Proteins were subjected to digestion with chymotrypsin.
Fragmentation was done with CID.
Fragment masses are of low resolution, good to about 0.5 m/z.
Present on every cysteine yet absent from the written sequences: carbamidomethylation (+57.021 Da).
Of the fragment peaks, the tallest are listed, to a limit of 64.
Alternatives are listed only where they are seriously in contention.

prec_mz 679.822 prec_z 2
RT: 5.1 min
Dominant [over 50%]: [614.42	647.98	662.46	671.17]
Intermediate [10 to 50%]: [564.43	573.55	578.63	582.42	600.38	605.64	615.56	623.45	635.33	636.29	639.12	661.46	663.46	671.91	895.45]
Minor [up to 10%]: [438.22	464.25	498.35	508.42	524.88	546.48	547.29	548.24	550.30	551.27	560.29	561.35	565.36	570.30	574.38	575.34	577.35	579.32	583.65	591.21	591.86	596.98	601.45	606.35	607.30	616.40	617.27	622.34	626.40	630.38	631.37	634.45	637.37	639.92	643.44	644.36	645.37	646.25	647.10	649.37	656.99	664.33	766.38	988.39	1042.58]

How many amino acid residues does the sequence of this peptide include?
A total of 11 residues.

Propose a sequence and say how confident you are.
KKNHEEEM(+15.99)NAL 99%

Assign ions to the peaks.
- b10^2, 614.42
- parent-18^2, 671.17
- b7, 895.45
- b6, 766.38
- b4, 508.42
- b8, 1042.58
- y5-18, 575.34
- y8, 988.39
- y4, 464.25

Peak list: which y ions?
y4 and y8.